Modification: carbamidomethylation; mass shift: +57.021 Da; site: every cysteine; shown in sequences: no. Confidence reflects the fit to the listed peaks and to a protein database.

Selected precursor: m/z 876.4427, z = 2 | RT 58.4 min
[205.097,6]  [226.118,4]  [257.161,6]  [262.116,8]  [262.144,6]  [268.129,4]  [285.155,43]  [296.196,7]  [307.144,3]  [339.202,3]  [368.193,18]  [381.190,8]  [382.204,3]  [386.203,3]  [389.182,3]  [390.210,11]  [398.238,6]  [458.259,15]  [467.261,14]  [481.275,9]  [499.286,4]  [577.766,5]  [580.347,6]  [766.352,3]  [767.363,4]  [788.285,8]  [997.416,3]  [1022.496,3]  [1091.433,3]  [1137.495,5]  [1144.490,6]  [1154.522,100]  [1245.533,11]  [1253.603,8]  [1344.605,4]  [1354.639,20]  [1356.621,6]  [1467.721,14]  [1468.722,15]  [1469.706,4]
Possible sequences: none found
Precursor neutral mass: 1750.871 Da

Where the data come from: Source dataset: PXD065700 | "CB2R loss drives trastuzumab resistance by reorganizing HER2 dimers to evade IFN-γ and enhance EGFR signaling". Sample from Homo sapiens. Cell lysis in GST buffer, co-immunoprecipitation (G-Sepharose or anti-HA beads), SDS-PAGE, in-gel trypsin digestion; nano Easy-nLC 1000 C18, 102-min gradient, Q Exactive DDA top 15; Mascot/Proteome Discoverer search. The sample: strain: HEK293T; material: cells; genotype: wild type. Cleavage enzyme: trypsin. Instrument and fragmentation method: Q Exactive, HCD.